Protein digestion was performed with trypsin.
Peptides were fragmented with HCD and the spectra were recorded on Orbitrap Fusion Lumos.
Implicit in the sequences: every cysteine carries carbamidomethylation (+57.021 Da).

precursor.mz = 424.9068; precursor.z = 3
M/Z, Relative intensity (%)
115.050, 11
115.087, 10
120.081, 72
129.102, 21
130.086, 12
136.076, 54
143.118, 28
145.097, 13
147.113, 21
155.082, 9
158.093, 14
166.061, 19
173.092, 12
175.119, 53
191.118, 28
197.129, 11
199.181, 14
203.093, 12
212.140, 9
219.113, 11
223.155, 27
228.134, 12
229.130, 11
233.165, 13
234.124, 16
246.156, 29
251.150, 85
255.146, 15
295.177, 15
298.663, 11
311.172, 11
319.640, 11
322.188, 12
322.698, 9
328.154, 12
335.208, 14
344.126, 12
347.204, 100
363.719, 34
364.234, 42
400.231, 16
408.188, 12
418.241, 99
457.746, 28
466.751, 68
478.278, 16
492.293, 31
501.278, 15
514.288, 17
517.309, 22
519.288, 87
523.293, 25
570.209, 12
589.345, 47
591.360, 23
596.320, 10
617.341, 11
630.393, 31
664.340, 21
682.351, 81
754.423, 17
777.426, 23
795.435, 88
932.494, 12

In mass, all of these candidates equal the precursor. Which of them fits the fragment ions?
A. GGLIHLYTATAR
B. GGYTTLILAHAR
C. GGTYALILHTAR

A, sequence GGLIHLYTATAR. Matched b and y ions per candidate: 16 for A, 4 for B and 5 for C.

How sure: very high, 99%
Fragment annotation: 115.050: b2, 136.076: Imm-Y, 145.097: int(TA-28), 155.082: int(TA-18), 158.093: y1-17, 173.092: int(TA), 175.119: y1, 223.155: int(IH-28), 228.134: b3, 229.130: y2-17, 246.156: y2, 251.150: int(IH), 347.204: y3, 364.234: int(LIH), 400.231: y4-18, 418.241: y4, 457.746: y8-18^2+, 466.751: y8^2+, 478.278: b5, 501.278: y5-18, 514.288: b10^2+, 519.288: y5, 523.293: y9^2+, 591.360: b6, 664.340: y6-18, 682.351: y6, 754.423: b7, 777.426: y7-18, 795.435: y7, 932.494: y8